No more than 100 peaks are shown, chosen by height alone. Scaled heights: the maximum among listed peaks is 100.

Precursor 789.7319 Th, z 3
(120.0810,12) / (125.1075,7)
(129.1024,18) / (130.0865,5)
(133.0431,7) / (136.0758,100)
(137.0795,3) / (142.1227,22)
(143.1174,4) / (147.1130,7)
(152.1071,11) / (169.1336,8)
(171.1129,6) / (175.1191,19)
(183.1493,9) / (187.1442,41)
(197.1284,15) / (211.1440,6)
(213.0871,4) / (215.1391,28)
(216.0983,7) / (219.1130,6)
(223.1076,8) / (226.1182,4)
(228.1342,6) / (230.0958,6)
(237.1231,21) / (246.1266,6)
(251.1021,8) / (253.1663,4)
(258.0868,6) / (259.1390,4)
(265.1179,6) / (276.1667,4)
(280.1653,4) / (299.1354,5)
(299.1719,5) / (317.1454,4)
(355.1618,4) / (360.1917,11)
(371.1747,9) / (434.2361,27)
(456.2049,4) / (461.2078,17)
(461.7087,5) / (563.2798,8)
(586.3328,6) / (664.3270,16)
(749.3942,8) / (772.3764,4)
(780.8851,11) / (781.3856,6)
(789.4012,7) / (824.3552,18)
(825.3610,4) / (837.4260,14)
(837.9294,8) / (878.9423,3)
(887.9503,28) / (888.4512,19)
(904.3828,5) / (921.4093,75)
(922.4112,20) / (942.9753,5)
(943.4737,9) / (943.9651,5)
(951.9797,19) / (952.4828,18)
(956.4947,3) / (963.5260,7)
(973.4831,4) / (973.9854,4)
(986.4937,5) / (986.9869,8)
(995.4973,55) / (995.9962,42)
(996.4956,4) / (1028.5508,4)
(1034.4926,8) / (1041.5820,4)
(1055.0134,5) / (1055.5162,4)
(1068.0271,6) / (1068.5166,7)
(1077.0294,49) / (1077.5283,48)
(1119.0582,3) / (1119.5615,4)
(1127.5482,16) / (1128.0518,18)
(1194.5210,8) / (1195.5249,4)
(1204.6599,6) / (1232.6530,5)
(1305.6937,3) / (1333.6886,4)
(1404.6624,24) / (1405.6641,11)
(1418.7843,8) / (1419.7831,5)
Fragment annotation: 136.08: imm Y | 921.41: y8+ | 995.50: y17++ | 1077.03: y18++ | 1077.53: y18++ isotope | 996.00: y17++ isotope | 187.14: a2+ | 887.95: y15++ | 215.14: b2+ | 434.24: y4+ | 1404.66: y12+ | 237.12: internal TY-CO | 922.41: y8+ isotope | 951.98: y16++ | 175.12: y1+ | 888.45: y15++ isotope | 824.36: y7+ | 952.48: y16++ isotope | 1128.05: y19++ isotope | 461.21: y8++ | 664.33: y6+ | 1127.55: y19++ | 197.13: b2-H2O+ | 837.43: y14++ | 360.19: b3-H2O+ | 1405.66: y12+ isotope | 780.89: y13++ | 183.15: internal PI-CO | 371.17: internal PIC[Carbamidomethyl] | 943.47: y16-NH3++ | 1034.49: y9+ | 563.28: y5+ | 251.10: internal YS | 837.93: y14++ isotope | 1194.52: y10+ | 223.11: internal YS-CO | 986.99: b17-H2O++ | 963.53: b8+ | 133.04: imm C(cam) | 216.10: internal SQ | 1068.03: y18-H2O++ | 781.39: y13++ isotope | 265.12: internal TY | 211.14: internal PI | 986.49: y17-H2O++ | 904.38: y8-NH3+ | 299.14: internal SQT-H2O | 461.71: y8++ isotope | 942.98: y16-H2O++ | 772.38: y13-NH3++ | 1195.52: y10+ isotope | 1333.69: b11+ | 276.17: y2+ | 996.50: y17++ 2nd isotope | 825.36: y7+ isotope | 317.15: internal SQT | 259.14: y2-NH3+ | 1305.69: a11+ | 137.08: imm Y isotope | 878.94: y15-H2O++
Likeliest peptide: LTYSQTLRPIC[Carbamidomethyl]LPC[Carbamidomethyl]TEGTTR (confidence 0.99)
PTMs: carbamidomethylation on C11 and carbamidomethylation on C14; Molecular formula: C100H167N29O33S2; Monoisotopic mass: 2366.1723 Da; Cleavages seen: 17 of 19; Residues the ladder does not order: P9-I10, G17-T18

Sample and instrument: Proteolytic enzyme: trypsin. Instrument used: Q Exactive.